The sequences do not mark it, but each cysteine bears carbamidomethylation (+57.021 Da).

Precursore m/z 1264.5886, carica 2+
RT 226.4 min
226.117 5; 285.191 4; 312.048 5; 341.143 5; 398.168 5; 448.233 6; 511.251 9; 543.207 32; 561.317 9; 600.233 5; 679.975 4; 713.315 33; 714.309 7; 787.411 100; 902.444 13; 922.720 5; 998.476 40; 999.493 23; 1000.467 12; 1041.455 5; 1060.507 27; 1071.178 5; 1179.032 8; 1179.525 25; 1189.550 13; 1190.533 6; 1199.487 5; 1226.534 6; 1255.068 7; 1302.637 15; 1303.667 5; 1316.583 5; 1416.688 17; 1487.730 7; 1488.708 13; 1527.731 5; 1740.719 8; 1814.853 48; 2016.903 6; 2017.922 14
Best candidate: LGPQDSDPTEANLESADPELCIR via the M+1 peak
Reliability: good
Competing matches: n/a
Chemical formula: C104H167N29O42S | Calculated monoisotopic mass: 2526.1544 Da | Intensity explained: 71% | Source protein: Inverted formin-2 (INF2, Q27J81) | Taxon: Homo sapiens | Neutral mass: 2527.163 Da (M+1 peak) | Order not shown by the fragments: L1-G2, P3-D5, S6-D7, P8-E10, S15-A16, P18-E19, C21-R23
Fragment matches:
226.117 5 internal PQ; 285.191 4 unknown; 312.048 5 unknown; 341.143 5 internal PQD; 398.168 5 internal GPQD; 448.233 6 y3; 511.251 9 b5; 543.207 32 internal PQDSD; 561.317 9 y4; 600.233 5 unknown; 679.975 4 unknown; 713.315 33 b7; 714.309 7 unknown; 787.411 100 y6; 902.444 13 y7; 922.720 5 unknown; 998.476 40 unknown; 999.493 23 unknown; 1000.467 12 unknown; 1041.455 5 unknown; 1060.507 27 y9; 1071.178 5 unknown; 1179.032 8 y21²⁺; 1179.525 25 y21²⁺ 13C; 1189.550 13 y10; 1190.533 6 unknown; 1199.487 5 unknown; 1226.534 6 unknown; 1255.068 7 p-H2O²⁺; 1302.637 15 y11; 1303.667 5 unknown; 1316.583 5 unknown; 1416.688 17 y12; 1487.730 7 y13; 1488.708 13 unknown; 1527.731 5 unknown; 1740.719 8 unknown; 1814.853 48 y16; 2016.903 6 y18; 2017.922 14 y18 13C

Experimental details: The sample material stems from Homo sapiens. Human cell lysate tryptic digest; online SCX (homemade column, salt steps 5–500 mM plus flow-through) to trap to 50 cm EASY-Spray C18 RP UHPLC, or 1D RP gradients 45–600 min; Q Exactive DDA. The sample: material: cell lysate tryptic digest; method: 1D RP UHPLC-MS/MS, 480 min gradient. Digestion of the proteins employed trypsin. The method of fragmentation was HCD.